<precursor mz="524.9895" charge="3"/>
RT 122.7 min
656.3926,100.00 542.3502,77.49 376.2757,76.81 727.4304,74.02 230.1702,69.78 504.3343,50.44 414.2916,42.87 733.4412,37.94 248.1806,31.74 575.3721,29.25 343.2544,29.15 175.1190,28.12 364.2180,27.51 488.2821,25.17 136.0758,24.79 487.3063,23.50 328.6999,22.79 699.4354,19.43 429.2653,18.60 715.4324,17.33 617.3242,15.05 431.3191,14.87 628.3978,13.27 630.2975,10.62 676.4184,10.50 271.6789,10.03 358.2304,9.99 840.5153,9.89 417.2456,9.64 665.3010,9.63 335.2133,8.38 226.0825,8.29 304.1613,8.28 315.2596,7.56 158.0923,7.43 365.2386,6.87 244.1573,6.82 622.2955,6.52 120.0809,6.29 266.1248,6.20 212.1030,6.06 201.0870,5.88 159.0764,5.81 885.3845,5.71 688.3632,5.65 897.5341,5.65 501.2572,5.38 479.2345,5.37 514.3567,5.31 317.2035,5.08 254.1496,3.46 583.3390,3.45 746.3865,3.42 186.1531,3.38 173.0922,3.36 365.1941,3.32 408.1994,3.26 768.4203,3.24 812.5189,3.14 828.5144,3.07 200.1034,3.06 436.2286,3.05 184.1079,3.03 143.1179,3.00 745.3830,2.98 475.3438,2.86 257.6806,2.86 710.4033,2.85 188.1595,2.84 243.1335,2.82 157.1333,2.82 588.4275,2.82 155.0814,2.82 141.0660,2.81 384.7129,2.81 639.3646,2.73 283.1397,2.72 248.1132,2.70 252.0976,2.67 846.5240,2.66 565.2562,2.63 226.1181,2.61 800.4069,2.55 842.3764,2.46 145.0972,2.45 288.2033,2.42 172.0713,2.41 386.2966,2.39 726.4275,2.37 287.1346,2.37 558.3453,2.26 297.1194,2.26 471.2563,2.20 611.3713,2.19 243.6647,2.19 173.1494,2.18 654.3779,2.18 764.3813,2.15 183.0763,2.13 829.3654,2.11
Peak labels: y1 +K(tmt) at 376.2757 | y2 +Q at 504.3343 | y3 +A at 575.3721 | y4 +T at 676.4184 | y5 +G at 733.4412 | y6 +L at 846.5240 | b1 +(tmt)-L at 343.2544 | b2 +A at 414.2916 | b3 +Q at 542.3502 | b4 +N at 656.3926 | b5 +A at 727.4304 | b6 +L at 840.5153 | b7 +G at 897.5341 | y2-17 at 487.3063 | y2-17^2+ at 244.1573 | y3-17 at 558.3453 | y5-18 at 715.4324 | y6-18 at 828.5144 | b4-17 at 639.3646 | b5-17 at 710.4033 | a1 at 315.2596 | a2 at 386.2966 | a3 at 514.3567 | a4 at 628.3978 | a5 at 699.4354 | a6 at 812.5189 | internal GT-18 at 141.0660 | internal TA-28 at 145.0972 | internal TA-18 at 155.0814 | internal GT at 159.0764 | internal TA at 173.0922 | internal AQ at 200.1034 | intact tag at 230.1702
Rank 1: (tmt)-LAQNALGTAQK(tmt), 99%
Elemental formula: C63[13C]8H123N17[15N]2O20 | Calculated monoisotopic mass: 1571.9401 Da | Precursor error: +4.2 ppm | Intensity explained: 62% | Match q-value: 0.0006 | From protein: Basement membrane-specific heparan sulfate proteoglycan core protein (HSPG2, P98160) | Organism: Homo sapiens | Observed mass: 1571.947 Da | Termini: one end was not made by the enzyme | Stretches of unproven order: none

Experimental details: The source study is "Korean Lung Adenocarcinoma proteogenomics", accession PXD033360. Sample organism: Homo sapiens. Recorded for this sample: material: lung tissue; clinical group: never-smoker lung adenocarcinoma without EGFR or ALK alteration; extract: tryptic peptides, high-pH reversed-phase fraction, global proteome; fraction: 15. The protease used was trypsin. Fragmentation: HCD; instrument: Q Exactive.